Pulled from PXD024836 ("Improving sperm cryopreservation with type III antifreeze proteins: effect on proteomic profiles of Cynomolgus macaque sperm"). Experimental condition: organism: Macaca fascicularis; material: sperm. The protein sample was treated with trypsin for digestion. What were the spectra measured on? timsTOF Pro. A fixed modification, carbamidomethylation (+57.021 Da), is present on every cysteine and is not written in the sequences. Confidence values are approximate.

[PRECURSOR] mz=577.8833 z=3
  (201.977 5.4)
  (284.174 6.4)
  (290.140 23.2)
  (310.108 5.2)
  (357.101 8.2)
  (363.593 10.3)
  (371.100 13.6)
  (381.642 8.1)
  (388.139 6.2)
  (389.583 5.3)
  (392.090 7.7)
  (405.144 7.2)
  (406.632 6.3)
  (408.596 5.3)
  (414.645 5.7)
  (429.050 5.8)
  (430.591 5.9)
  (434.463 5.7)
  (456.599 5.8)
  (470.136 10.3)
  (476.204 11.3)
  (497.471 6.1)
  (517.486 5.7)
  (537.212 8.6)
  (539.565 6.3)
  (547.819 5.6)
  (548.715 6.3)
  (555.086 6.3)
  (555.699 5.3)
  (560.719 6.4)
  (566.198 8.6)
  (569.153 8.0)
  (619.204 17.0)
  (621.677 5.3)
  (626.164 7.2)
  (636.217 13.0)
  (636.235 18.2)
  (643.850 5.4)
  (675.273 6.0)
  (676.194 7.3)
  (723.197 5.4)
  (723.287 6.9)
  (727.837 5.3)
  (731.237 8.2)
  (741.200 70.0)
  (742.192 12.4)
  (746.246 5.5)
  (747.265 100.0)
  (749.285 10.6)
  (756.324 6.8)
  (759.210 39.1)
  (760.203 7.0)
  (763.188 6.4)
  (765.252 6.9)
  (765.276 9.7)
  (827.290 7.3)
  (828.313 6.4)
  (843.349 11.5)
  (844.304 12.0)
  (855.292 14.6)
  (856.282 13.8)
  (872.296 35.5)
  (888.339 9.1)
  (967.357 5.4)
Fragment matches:
- y2 +DR, 290.140
- y4 +AD, 476.204
- y5 +C, 636.235
- y6 +E[-18.0106], 747.265
- b6, 759.210
- b7 +L, 872.296
- b9^2 +LE[-18.0106], 548.715
- y3-NH3, 388.139
- y5-NH3, 619.204
- y5-NH3^2, 310.108
- b4-H2O, 569.153
- b6-H2O, 741.200
- b6-H2O^2, 371.100
- b8-H2O, 967.357
- a7, 844.304
Call: ECCHGDLLE[-18.0106]CADDR, 40%
Observed mass: 1730.628 Da